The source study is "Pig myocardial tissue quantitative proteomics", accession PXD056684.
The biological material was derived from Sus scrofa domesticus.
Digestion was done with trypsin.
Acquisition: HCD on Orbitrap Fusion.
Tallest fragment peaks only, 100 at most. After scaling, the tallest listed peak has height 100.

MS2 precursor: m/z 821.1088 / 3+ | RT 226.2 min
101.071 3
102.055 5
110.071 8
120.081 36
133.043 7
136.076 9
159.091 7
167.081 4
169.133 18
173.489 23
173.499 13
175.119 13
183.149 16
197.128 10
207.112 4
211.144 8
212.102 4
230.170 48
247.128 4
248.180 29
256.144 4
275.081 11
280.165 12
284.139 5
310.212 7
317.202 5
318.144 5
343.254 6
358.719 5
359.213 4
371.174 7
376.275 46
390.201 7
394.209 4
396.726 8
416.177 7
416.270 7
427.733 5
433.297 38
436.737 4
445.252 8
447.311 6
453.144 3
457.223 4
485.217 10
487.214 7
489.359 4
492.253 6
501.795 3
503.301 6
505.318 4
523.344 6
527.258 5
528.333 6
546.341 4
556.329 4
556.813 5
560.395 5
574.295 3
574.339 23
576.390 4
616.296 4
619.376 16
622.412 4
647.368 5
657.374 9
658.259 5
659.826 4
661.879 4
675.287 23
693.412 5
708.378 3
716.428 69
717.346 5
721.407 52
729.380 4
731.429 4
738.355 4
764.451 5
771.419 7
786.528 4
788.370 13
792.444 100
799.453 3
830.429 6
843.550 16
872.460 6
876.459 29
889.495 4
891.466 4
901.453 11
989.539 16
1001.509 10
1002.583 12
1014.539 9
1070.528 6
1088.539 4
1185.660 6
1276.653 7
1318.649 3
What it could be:
* [TMT6plex]-SVSAFAPIC[Carbamidomethyl]NPVLC[Carbamidomethyl]PWGK[TMT6plex], firm
PTMs: a TMT 6/10/11-plex tag on the N-terminus, carbamidomethylation on C9, carbamidomethylation on C14 and a TMT 6/10/11-plex tag on K18; Precursor error: -0.7 ppm; Backbone bonds with an ion: 15 of 17; Precursor neutral mass: 2460.305 Da; Order not shown by the fragments: C9-N10, P11-V12
Matched peaks: 120.081 = immonium F, 133.043 = immonium C(cam), 159.091 = immonium W, 169.133 = internal PV-CO, 183.149 = internal PI-CO, 197.128 = internal PV, 211.144 = internal PI, 212.102 = internal NP, 230.170 = whole tag, 256.144 = internal PW-CO, 275.081 = internal C[Carbamidomethyl]N, 284.139 = internal PW, 310.212 = internal PVL, 317.202 = b1+, 358.719 = y4++, 371.174 = internal PIC[Carbamidomethyl], 376.275 = y1+, 416.270 = b2+, 433.297 = y2+, 485.217 = internal PIC[Carbamidomethyl]N, 503.301 = b3+, 546.341 = a4+, 556.329 = b4-H2O+, 574.339 = b4+, 619.376 = y3+, 693.412 = a5+, 716.428 = y4+, 721.407 = b5+, 764.451 = a6+, 792.444 = b6+, 876.459 = y5+, 889.495 = b7+, 989.539 = y6+, 1002.583 = b8+, 1185.660 = y8+, 1276.653 = b10+